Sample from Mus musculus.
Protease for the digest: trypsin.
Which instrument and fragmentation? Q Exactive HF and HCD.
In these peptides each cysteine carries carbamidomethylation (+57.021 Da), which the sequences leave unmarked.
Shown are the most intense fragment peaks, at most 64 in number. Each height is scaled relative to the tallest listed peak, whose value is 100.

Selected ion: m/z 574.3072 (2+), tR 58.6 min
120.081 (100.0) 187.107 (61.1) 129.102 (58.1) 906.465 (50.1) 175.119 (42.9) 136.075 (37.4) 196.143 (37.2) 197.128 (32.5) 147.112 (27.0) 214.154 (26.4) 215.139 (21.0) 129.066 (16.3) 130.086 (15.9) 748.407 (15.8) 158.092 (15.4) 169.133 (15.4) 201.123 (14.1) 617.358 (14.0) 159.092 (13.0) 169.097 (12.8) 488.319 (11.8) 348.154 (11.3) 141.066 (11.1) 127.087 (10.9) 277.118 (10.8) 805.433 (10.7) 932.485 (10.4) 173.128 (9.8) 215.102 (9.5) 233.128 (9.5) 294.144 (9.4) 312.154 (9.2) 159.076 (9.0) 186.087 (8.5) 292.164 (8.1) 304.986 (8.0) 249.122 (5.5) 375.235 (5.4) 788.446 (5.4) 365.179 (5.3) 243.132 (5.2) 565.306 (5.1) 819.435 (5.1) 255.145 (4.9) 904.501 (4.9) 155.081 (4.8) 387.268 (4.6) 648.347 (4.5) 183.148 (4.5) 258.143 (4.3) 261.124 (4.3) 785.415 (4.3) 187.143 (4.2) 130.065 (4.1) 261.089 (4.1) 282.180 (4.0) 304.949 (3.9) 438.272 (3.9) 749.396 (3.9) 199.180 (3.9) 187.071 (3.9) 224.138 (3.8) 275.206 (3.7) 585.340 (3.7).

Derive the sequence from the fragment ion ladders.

The neutral mass of the precursor (m/z 574.3072, 2+) is 1146.600 Da.

y ladder, read from the C-terminal end, beginning with water plus a proton (19.018):
y1 175.119: +156.101 = R
y3 375.235: +200.116 = perhaps L/I + S, or T + V (order unknown)
y4 488.319: +113.084 = L/I
y5 617.358: +129.039 = E
y6 748.407: +131.049 = M
y7 819.435: +71.028 = A
y8 906.465: +87.030 = S
Intact peptide (MH+) less the final y ion: 241.14 = perhaps L/I + Q (order unknown)

What the steps support is [241.14 Da]SAMEL[200.116 Da]R; they leave the rest open. Read L as L or I.

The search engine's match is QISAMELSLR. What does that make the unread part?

QI accounts for the 241.14 gap (calc. 241.143).
SL accounts for the 200.116 gap (calc. 200.116).
Calculated mass 1146.607 Da; observed 1146.600 Da.

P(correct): 99%
Identified fragments: 158.092 y1-NH3; 175.119 y1; 214.154 a2; 224.138 b2-H2O; 312.154 b3-NH3; 375.235 y3; 488.319 y4; 565.306 parent-H2O++; 617.358 y5; 748.407 y6; 819.435 y7; 906.465 y8